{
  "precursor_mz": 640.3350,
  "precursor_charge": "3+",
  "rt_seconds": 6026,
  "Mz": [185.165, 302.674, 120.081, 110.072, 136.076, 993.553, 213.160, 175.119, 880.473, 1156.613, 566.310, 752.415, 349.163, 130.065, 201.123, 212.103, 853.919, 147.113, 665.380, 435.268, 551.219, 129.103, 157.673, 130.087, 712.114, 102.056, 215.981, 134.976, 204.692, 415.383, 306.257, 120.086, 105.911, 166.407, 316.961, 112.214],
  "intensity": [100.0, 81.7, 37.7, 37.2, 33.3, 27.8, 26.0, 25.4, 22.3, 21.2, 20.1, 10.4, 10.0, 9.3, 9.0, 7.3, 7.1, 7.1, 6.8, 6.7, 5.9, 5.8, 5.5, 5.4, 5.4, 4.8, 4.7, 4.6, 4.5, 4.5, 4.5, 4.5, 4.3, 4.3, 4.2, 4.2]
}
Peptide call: VLSDPNHYLQSVMFIR (confidence 99%)
Formula: C87H135N23O24S | Precursor error: +3.2 ppm | Matched intensity: 70% | Bond coverage: 9 of 15 | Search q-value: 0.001 | Observed mass: 1917.983 Da | Residues whose order the peaks leave open: V1-L2, S3-H7, F14-I15
Identified fragments:
110.072: H immonium
120.081: F immonium
136.076: Y immonium
175.119: y1
185.165: a2
201.123: internal-LS
212.103: internal-PN
213.160: b2
349.163: internal-PNH
435.268: y3
566.310: y4
665.380: y5
752.415: y6
853.919: y14++
880.473: y7
993.553: y8
1156.613: y9

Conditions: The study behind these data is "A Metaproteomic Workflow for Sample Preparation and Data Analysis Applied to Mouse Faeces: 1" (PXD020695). The digesting enzyme was trypsin. The measurements used Q Exactive HF as the mass spectrometer and HCD for fragmentation.